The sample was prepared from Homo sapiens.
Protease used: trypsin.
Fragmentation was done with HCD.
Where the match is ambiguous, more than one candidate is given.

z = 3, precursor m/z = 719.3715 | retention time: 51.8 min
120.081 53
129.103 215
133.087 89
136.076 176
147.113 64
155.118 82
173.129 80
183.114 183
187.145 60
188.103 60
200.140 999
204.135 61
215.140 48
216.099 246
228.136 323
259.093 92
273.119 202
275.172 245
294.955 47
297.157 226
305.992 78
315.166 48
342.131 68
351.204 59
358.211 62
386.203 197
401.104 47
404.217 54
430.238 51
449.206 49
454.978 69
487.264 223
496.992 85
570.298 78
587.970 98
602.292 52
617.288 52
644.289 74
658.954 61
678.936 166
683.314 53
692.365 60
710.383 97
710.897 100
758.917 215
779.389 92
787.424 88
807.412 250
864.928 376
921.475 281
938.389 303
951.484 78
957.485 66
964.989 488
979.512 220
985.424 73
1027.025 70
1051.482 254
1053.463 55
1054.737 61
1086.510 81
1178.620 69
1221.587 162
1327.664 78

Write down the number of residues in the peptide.
19 amino acid residues.

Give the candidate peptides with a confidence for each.
NLSLN[Deamidated]SQALKENLYYEAGK
Confidence: probable, 95%

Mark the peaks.
200.140 a2
964.989 y17++
864.928 y15++
228.136 b2
921.475 y16++
807.412 y14++
216.099 internal-SQ
275.172 y3
297.157 b3-H2O
129.103 y1-H2O
386.203 y4-H2O
136.076 Imm-Y
1086.510 y9
957.485 y8
147.113 y1
204.135 y2
188.103 internal-SQ-CO
404.217 y4
315.166 b3